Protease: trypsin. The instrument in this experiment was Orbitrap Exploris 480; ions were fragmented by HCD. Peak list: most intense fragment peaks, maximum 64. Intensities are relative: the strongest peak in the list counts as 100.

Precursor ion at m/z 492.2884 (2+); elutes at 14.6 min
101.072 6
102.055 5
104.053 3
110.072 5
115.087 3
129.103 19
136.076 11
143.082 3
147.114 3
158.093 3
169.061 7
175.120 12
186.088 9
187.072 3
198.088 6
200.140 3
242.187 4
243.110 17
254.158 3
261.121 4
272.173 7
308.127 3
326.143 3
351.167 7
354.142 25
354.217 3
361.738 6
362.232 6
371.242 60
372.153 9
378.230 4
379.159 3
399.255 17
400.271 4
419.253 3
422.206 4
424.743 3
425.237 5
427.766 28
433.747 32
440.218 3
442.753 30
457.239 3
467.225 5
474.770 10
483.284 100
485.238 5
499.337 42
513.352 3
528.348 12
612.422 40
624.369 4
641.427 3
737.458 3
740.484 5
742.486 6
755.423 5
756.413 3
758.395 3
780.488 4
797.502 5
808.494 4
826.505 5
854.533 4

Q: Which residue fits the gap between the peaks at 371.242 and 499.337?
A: For a gap of 128.095, the match is lysine (K), with residue mass 128.095.

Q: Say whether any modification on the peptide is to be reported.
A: No.

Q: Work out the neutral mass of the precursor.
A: Evaluating 2 × (m/z − 1.00728) gives 982.562 Da.

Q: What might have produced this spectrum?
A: EGGQLKPRV (near certain, 99%)

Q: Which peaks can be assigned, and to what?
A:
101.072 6 imm Q
102.055 5 a1
104.053 3 ?
110.072 5 ?
115.087 3 ?
129.103 19 ?
136.076 11 ?
143.082 3 ?
147.114 3 ?
158.093 3 int GQ-CO
169.061 7 b2-H2O
175.120 12 ?
186.088 9 int GQ
187.072 3 b2
198.088 6 ?
200.140 3 ?
242.187 4 int LK
243.110 17 int GGQ
254.158 3 ?
261.121 4 ?
272.173 7 ?
308.127 3 ?
326.143 3 ?
351.167 7 ?
354.142 25 b4-H2O
354.217 3 y3-NH3
361.738 6 ?
362.232 6 y6-NH3²⁺
371.242 60 y3
372.153 9 b4
378.230 4 ?
379.159 3 ?
399.255 17 y7²⁺
400.271 4 ?
419.253 3 y8-NH3²⁺
422.206 4 ?
424.743 3 b8-H2O²⁺
425.237 5 b8-NH3²⁺
427.766 28 y8²⁺
433.747 32 b8²⁺
440.218 3 ?
442.753 30 ?
457.239 3 ?
467.225 5 b5-H2O
474.770 10 ?
483.284 100 precursor-H2O²⁺
485.238 5 b5
499.337 42 y4
513.352 3 ?
528.348 12 ?
612.422 40 y5
624.369 4 ?
641.427 3 ?
737.458 3 ?
740.484 5 y6
742.486 6 ?
755.423 5 ?
756.413 3 ?
758.395 3 ?
780.488 4 ?
797.502 5 y7
808.494 4 ?
826.505 5 ?
854.533 4 ?

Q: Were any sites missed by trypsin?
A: 1; cleavage was missed after R8.

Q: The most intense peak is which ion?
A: You are looking at precursor-H2O²⁺ at m/z 483.284, which corresponds to the whole peptide after loss of water.

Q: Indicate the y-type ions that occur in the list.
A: y3, y4, y5, y6, y7 and y8.

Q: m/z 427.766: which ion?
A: The signal at m/z 427.766 corresponds to y8²⁺, namely the last 8 residues (GGQLKPRV), charge 2+.